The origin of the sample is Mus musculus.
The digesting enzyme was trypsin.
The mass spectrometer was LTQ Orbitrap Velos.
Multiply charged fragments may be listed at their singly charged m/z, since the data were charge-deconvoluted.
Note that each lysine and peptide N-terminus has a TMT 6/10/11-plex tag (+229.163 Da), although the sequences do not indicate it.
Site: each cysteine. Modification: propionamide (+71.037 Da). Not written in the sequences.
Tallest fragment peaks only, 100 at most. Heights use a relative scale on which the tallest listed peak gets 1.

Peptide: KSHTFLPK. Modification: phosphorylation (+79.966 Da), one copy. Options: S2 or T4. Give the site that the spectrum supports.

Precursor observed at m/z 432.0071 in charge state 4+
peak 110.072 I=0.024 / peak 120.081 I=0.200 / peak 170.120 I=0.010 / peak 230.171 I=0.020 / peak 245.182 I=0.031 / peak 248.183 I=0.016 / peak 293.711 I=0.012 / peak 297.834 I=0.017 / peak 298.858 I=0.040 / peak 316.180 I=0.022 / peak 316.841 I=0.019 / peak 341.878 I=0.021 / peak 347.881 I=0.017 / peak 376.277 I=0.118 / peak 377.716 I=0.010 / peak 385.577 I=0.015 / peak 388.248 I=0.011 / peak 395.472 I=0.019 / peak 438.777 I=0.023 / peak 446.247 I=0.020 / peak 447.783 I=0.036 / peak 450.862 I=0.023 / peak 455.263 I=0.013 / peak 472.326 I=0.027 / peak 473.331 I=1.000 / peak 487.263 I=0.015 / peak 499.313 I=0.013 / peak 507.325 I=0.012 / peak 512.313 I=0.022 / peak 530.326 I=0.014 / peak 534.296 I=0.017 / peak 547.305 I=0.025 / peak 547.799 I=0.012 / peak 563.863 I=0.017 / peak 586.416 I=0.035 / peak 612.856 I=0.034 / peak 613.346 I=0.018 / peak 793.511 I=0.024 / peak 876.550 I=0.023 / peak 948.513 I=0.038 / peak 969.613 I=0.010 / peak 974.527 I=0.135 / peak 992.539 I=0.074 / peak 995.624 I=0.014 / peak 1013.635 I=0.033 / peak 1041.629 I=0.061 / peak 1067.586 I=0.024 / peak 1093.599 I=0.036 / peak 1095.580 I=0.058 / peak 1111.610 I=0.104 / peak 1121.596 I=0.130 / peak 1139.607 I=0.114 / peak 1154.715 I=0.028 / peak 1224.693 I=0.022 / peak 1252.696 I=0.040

With the modification on S2 there is a fit to b3^3 at 297.834, b2^2 at 377.716 and b3^2 at 446.247; with it on T4 there is not. S2 is the site: KS[+79.9663]HTFLPK.

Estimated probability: 0.98
Explained peaks: 473.331 (y2), 120.081 (imm. F), 974.527 (b4-H2O), 1121.596 (b5-H2O), 376.277 (y1), 1139.607 (b5), 1111.610 (a5), 992.539 (b4), 1041.629 (b5-H3PO4), 1252.696 (b6), 447.783 (b4-H3PO4^2), 586.416 (y3), 1154.715 (b6-H3PO4), 793.511 (b3-H3PO4), 110.072 (imm. H), 1224.693 (a6), 230.171 (tag ion), 446.247 (b3^2), 297.834 (b3^3), 293.711 (y3^2), 377.716 (b2^2)